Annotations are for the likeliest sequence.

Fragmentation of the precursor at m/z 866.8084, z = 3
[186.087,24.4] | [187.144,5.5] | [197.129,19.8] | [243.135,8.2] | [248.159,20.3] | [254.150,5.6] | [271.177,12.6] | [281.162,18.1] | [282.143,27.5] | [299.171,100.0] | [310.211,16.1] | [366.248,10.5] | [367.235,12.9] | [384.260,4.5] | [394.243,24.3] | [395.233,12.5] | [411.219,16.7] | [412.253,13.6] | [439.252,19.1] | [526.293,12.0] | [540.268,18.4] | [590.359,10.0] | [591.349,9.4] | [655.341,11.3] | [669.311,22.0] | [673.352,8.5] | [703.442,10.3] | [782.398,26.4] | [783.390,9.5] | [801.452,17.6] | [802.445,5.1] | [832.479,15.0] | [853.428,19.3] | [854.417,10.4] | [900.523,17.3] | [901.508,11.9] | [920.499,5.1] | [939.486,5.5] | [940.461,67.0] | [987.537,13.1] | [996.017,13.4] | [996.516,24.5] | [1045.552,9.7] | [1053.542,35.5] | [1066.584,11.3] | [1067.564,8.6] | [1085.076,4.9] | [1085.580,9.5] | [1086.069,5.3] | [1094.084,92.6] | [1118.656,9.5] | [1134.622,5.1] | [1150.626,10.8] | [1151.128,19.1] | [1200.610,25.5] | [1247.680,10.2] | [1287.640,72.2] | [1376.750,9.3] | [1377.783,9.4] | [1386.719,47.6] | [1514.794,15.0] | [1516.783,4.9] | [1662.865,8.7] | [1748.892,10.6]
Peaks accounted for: y2 +TK 248.159 | y3 +Y 411.219 | y4 +E 540.268 | y5 +E 669.311 | y6 +L 782.398 | y7 +A 853.428 | y8 +S 940.461 | y9 +L 1053.542 | y10 +F 1200.610 | y11 +S 1287.640 | y12 +V 1386.719 | y13 +K 1514.794 | y15 +SF 1748.892 | y16++ +E 939.486 | y17++ +L 996.017 | y18++ +V 1045.552 | y19++ +P 1094.084 | y20++ +L 1150.626 | b2 +QG 186.087 | b3 +L 299.171 | b4 +L 412.253 | y19-H2O++ 1085.076 | b3-H2O 281.162 | b3-NH3 282.143 | b4-H2O 394.243 | b4-NH3 395.233 | b6-H2O 590.359 | b6-NH3 591.349 | b7-H2O 703.442 | b8-H2O 832.479 | b9-NH3 920.499 | b10-H2O 1066.584 | b10-NH3 1067.564 | b20-H2O++ 1085.580 | b20-NH3++ 1086.069 | a3 271.177 | a4 384.260 | int. PV 197.129 | int. LE 243.135 | int. LPV 310.211 | int. PVLE 439.252 | int. PVLESF 673.352 | y17++ isotope 996.516 | y20++ isotope 1151.128
First choice: QGLLPVLESFKVSFLSALEEYTK
Probability: 0.99
Intensity explained: 83%; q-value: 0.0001; From protein: Apolipoprotein A-I (APOA1, P02647); Protein positions: 240-262; Species: Homo sapiens; Neutral mass: 2597.403 Da; Order not shown by the fragments: Q1-G2, S9-F10, T22-K23

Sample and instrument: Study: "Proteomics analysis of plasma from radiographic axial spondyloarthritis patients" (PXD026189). Material from Homo sapiens was analysed. Conditions of this sample: material: depleted plasma; treatment: adalimumab; clinical group: axial spondyloarthritis, responder. The protease here was trypsin. Run on Q Exactive HF.